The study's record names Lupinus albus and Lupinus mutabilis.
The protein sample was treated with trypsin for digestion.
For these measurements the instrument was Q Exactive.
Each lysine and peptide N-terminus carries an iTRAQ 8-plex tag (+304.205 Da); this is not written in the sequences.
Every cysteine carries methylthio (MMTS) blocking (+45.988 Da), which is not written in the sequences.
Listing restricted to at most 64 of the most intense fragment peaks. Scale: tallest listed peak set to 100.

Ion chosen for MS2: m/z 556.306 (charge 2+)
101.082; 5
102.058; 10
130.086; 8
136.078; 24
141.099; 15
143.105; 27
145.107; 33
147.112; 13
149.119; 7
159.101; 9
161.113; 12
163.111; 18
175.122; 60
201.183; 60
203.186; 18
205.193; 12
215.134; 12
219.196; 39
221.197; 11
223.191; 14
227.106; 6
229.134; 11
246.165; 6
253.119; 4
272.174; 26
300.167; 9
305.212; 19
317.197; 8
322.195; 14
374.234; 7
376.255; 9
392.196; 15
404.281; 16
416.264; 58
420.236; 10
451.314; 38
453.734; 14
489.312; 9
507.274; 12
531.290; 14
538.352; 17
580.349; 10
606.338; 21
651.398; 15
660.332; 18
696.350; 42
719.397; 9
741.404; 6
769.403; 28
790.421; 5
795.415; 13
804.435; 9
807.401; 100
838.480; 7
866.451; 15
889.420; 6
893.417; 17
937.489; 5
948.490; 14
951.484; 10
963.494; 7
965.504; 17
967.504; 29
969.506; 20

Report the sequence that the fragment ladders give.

The 2+ precursor at m/z 556.306 corresponds to a neutral mass of 1110.597 Da.

With water plus a proton (19.018) as the starting point, the y ladder from the C-terminus reads:
y1 175.122: +156.104 = R
y3 317.197: +142.075 = a gap consistent with A + A
y4 416.264: +99.067 = V
y5 531.290: +115.026 = D
y6 660.332: +129.042 = E
How far from the last y ion to MH+? 451.27 = F with the terminal +304.21

b ladder, starting at 1.007 for a proton, read from the N-terminus:
b? 696.350: +695.343 = residues not identified by this step
b? 795.415: +99.065 = V
b? 866.451: +71.036 = A
b? 937.489: +71.038 = A
Beyond the last b ion, up to the whole peptide (MH+, less water): 156.11 = R

So the match is FEDVAAR, and its mass works out to 1110.598 Da.

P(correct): 99%
Peaks accounted for: [(175.122, "y(1)"), (317.197, "y(3)"), (416.264, "y(4)"), (531.290, "y(5)"), (660.332, "y(6)"), (696.350, "b(3)"), (795.415, "b(4)"), (866.451, "b(5)"), (937.489, "b(6)"), (229.134, "y(2)-NH3"), (300.167, "y(3)-NH3"), (305.212, "cleaved tag")]